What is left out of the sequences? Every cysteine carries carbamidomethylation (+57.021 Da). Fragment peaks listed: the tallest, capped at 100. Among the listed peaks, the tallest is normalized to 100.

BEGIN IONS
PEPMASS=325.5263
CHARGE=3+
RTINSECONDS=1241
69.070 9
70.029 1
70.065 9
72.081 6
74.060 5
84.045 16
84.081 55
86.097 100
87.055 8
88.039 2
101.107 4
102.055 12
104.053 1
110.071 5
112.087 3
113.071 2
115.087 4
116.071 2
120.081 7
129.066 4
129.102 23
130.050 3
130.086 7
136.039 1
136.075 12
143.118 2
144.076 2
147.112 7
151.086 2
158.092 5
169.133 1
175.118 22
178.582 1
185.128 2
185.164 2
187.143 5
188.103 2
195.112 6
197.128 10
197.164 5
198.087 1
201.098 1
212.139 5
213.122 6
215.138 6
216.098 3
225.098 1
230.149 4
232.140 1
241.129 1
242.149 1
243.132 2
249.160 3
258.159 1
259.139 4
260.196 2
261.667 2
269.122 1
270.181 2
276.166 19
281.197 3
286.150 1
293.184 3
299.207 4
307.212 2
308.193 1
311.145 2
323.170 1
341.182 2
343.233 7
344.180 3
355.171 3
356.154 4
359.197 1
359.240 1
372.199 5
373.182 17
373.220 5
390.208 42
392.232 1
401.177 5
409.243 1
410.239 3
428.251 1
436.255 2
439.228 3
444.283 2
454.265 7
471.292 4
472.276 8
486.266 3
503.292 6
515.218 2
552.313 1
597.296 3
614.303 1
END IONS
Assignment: KTLEINTR
Reliability: 99%
Runners-up: none
Elemental formula: C41H75N13O14
Error: +1.5 ppm
Intensity explained: 66%
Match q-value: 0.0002
From protein: HSP90B (MEDL_30224, A0A8S3SEB5)
Location: 346-353
Peak annotations:
175.118 y1
276.166 y2
390.208 y3
503.292 y4
230.149 b2
343.233 b3
472.276 b4
293.184 b5^2
158.092 y1-17
258.159 y2-18
259.139 y2-17
372.199 y3-18
373.182 y3-17
486.266 y4-17
212.139 b2-18
213.122 b2-17
454.265 b4-18
101.107 a1
444.283 a4
187.143 int(TL-28)
188.103 int(NT-28)
197.128 int(TL-18)
198.087 int(NT-18)
215.138 int(TL)
216.098 int(NT)
243.132 int(LE)
344.180 int(TLE)
74.060 imm T
84.045 imm E-18
84.081 imm K-17
86.097 imm L/I
87.055 imm N
102.055 imm E
112.087 imm R-17

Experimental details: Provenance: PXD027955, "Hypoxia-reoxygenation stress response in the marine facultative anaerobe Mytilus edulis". The sample derives from Mytilus edulis. Experimental condition: material: digestive gland mitochondria; extract: phosphoprotein enrichment; treatment: hypoxia-reoxygenation (10 min anoxia, 15 min reoxygenation). Proteolytic enzyme: trypsin. The experiment used Q Exactive as its mass spectrometer.